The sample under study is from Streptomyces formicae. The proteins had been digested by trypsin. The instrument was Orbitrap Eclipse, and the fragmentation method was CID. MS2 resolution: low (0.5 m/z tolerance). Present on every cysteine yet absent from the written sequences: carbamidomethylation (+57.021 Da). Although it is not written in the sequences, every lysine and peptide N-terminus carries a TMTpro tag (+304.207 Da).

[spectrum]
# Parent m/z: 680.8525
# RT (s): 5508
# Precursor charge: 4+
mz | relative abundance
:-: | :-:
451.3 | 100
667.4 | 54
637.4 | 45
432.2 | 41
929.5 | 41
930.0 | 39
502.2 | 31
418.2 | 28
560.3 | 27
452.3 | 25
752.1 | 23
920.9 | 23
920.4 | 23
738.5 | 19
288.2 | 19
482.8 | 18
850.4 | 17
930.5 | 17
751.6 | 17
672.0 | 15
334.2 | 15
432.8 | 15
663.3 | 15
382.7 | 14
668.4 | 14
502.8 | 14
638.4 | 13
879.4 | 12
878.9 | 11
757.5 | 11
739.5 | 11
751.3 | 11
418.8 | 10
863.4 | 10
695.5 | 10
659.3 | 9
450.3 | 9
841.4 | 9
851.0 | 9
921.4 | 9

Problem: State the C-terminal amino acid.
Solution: Residue: lysine (K).

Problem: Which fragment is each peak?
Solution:
451.3,y1
637.4,y2
738.5,y3
879.4,y12(2+)
929.5,y13(2+)
667.4,b3
863.4,b5
432.2,b5(2+)
850.4,y11(2+) or y4-NH3
638.4,y2 M+1
668.4,b3 M+1
739.5,y3 M+1

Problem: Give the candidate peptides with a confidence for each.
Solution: M[+15.9949]TNPVTGPVFTWDSETWK
Confidence: firm

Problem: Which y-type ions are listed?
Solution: y1, y2, y3, y12 and y13.

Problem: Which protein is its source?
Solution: Outer membrane stress sensor protease DegS (KY5_2774, A0A291Q840), residues 242 to 259.

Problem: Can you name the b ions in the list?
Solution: b3 and b5.